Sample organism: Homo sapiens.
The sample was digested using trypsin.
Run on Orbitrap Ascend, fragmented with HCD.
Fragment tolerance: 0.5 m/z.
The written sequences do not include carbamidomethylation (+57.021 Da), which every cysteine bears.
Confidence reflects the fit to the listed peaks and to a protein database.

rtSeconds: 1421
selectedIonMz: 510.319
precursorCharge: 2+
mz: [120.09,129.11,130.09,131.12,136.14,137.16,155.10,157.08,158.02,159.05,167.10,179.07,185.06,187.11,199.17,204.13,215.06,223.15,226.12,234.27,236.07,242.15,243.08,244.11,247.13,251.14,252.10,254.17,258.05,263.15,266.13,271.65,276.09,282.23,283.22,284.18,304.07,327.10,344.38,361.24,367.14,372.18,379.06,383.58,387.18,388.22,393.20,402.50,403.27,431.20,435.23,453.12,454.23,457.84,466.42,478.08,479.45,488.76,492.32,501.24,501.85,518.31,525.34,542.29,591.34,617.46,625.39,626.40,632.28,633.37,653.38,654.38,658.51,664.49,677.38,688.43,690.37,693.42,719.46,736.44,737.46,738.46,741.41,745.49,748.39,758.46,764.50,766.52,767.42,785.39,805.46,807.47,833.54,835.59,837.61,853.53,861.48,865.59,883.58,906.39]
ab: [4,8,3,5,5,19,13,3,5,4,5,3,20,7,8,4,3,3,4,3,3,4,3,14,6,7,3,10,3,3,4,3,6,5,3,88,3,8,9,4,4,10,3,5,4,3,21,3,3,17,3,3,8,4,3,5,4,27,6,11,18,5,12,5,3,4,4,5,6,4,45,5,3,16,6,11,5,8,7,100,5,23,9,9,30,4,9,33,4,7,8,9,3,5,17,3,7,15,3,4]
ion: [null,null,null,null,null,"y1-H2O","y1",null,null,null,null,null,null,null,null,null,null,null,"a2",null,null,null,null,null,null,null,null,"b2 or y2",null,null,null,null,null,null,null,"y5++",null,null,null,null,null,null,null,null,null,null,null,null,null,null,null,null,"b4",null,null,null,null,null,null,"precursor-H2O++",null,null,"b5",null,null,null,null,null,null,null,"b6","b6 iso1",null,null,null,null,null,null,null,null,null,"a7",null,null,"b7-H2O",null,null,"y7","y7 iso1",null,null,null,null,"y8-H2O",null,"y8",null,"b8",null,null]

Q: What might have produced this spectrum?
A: R[+10.0083]STVAQLVK[+8.0142]
Confidence: high, 95%
Other possibilities: none in contention

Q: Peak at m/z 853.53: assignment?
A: The signal at m/z 853.53 corresponds to y8, namely the last 8 residues (STVAQLVK), charge 1+.

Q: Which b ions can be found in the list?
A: b4, b5, b6 and b8.

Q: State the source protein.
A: ATP synthase F(1) complex subunit alpha, mitochondrial (ATP5F1A, P25705), residues 253 to 261.

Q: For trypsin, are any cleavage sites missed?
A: No missed cleavages.